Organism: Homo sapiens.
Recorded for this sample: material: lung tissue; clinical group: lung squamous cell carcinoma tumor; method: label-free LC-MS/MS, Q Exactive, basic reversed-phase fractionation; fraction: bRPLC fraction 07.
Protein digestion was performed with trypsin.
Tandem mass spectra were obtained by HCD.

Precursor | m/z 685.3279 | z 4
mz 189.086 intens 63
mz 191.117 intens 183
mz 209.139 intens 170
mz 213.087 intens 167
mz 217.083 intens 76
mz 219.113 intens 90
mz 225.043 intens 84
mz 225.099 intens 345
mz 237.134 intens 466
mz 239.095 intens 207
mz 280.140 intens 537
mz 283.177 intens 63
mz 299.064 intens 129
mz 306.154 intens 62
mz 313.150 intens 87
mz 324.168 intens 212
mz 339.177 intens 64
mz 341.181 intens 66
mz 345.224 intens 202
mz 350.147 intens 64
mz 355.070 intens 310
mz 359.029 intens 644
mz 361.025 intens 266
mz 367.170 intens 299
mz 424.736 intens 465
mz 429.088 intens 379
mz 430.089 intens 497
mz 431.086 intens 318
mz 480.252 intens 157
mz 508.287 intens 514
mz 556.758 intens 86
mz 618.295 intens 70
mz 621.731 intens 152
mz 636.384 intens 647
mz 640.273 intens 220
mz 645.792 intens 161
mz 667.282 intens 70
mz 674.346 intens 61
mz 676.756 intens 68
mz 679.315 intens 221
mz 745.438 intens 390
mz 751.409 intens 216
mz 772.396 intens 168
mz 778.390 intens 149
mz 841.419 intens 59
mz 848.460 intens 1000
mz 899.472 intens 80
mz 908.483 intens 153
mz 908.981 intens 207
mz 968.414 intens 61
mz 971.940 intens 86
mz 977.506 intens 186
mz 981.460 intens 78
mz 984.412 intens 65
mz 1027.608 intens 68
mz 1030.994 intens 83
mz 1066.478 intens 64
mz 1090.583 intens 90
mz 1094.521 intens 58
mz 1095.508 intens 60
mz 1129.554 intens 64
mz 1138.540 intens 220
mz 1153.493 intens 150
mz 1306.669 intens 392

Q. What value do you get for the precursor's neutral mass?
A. From (m/z − 1.00728) × 4 we get 2737.282 Da.

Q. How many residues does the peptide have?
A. Residue count: 24.

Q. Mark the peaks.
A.
y(3) 345.224
y(4) 508.287
y(5) 636.384
y(6) 751.409
y(7) 848.460
y(7)^2 424.736
y(8) 977.506
y(9) 1090.583
y(11) 1306.669
y(19)^2 1094.521
b(2) 280.140
b(3) 367.170
b(7) 679.315
b(8) 778.390
b(12)^2 667.282
y(8)-H2O^2 480.252
a(3) 339.177
int SE-CO 189.086
int HV-CO 209.139
int PD 213.087
int SE 217.083
int HS 225.099
int HV 237.134
int HVS-H2O 306.154
int PSGA 313.150
int HVS 324.168
int PDK 341.181
int PDKYAV 674.346

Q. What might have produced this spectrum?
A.
  (+43.01)-VHSPSGAVEEC(+57.02)HVSELEPDKYAVR: 99%

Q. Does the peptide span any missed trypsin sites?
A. Missed cleavage count: 1; located after K20.